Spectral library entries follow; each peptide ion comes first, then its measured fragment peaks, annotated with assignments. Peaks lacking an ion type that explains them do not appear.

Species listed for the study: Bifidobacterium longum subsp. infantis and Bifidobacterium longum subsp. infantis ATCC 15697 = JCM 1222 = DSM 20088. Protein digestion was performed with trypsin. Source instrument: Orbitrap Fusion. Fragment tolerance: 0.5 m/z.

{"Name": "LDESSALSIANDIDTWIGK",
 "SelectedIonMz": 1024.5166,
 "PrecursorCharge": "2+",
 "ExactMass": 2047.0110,
 "Mz": [503.40,603.35,604.45,698.44,716.46,719.47,785.44,803.48,832.55,898.59,916.53,947.57,948.58,969.55,987.58,1061.64,1062.63,1132.69,1133.63,1245.76,1246.74,1329.70,1332.78,1333.74,1444.74,1445.82,1446.82,1516.90,1826.91,1844.89,1845.98],
 "y": [0.09,0.07,0.09,0.06,0.13,0.18,0.15,0.08,0.09,0.20,0.11,0.13,0.06,0.11,0.10,0.45,0.21,1.00,0.56,0.30,0.19,0.06,0.62,0.44,0.08,0.26,0.15,0.06,0.08,0.13,0.10],
 "ann": ["y4","b6","y5","b7-H2O","b7","y6","b8-H2O","b8","y7","b9-H2O","b9","y8","y8 13C","b10-H2O","b10","y9","y9 13C","y10","y10 13C","y11","y11 13C","b13","y12","y12 13C","b14","y13","y13 13C","y14","b17-H2O","b17","b17 13C"]}
Confidence in the match: high, 99%

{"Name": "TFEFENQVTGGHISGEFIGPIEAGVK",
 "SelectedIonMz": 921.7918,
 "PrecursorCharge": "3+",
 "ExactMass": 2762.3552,
 "Mz": [713.42,714.53,770.56,771.44,834.45,883.54,884.99,934.51,997.47,998.51,1026.02,1030.70,1055.53,1120.05,1193.65,1216.70,1258.14],
 "y": [0.35,0.16,1.00,0.45,0.24,0.33,0.46,0.14,0.29,0.35,0.19,0.15,0.22,0.15,0.24,0.22,0.29],
 "ann": ["y7","y7 13C","y8","y8 13C","y17++","y9","y18++","y19++","b18++","y20++","b19++","y10","y21++","y22++","y23++ or b11-NH3","y12","y24++"]}
Confidence in the match: high, 99%

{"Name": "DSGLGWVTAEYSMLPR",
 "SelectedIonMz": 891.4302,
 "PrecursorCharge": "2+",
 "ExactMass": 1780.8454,
 "Mz": [272.22,385.26,516.38,603.42,616.33,697.42,715.39,766.44,816.39,869.49,966.55,967.56,1016.57,1067.60,1068.57,1166.65,1167.67,1179.65,1180.56,1352.74,1379.68,1397.67,1409.76,1410.76,1492.74,1510.78,1511.76],
 "y": [0.21,0.28,0.15,0.39,0.22,0.19,0.38,0.41,0.20,0.21,0.36,0.18,0.23,1.00,0.42,0.73,0.30,0.30,0.13,0.16,0.18,0.21,0.25,0.14,0.18,0.49,0.37],
 "ann": ["y2","y3","y4","y5","b6","b7-H2O","b7","y6","b8","b9-H2O","y8","y8 13C","b10","y9","y9 13C","y10","y10 13C","b11","b11 13C","y11","b13-H2O","b13","y12","y12 13C","b14-H2O","b14","b14 13C"]}
Confidence in the match: high, 99%